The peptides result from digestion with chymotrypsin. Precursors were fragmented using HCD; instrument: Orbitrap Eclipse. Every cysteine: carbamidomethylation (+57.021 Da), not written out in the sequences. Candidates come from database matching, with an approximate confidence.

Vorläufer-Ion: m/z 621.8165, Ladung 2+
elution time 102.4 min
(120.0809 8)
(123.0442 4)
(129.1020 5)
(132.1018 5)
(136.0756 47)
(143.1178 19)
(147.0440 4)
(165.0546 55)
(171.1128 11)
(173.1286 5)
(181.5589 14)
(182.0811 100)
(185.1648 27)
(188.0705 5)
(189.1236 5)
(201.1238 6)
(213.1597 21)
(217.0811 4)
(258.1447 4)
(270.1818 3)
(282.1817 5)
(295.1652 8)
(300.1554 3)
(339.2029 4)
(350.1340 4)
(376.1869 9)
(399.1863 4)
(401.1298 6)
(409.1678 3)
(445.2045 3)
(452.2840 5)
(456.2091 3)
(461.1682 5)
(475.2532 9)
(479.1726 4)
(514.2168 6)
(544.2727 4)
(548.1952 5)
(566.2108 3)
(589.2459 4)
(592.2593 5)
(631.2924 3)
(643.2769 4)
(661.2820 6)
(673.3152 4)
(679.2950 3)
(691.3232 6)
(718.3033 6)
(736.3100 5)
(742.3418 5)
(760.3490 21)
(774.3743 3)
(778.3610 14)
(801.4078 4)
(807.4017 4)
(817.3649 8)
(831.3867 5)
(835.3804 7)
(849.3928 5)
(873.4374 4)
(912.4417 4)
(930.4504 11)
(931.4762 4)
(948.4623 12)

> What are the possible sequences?
1) VLFDSESIGIY, probability 99%

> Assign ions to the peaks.
120.0809 [imm F]; 136.0756 [imm Y]; 143.1178 [int(IG-CO)]; 171.1128 [int(IG)]; 173.1286 [int(SI-CO)]; 182.0811 [y_1]; 185.1648 [a_2]; 201.1238 [int(SI)]; 213.1597 [b_2]; 217.0811 [int(SE)]; 258.1447 [int(SIG)]; 295.1652 [y_2]; 350.1340 [int(FDS)]; 376.1869 [int(LFD)]; 475.2532 [b_4]; 544.2727 [b_5-H2O]; 673.3152 [b_6-H2O]; 691.3232 [b_6]; 760.3490 [b_7-H2O]; 778.3610 [b_7]; 873.4374 [b_8-H2O]; 930.4504 [b_9-H2O]; 948.4623 [b_9]

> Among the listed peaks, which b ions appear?
b2, b4, b6, b7 and b9.

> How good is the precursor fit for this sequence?
By calculation the m/z is 621.8163, which means an error of +0.4 ppm.

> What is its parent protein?
Core histone macro-H2A.1 (MACROH2A1, O75367), residues 349 to 359.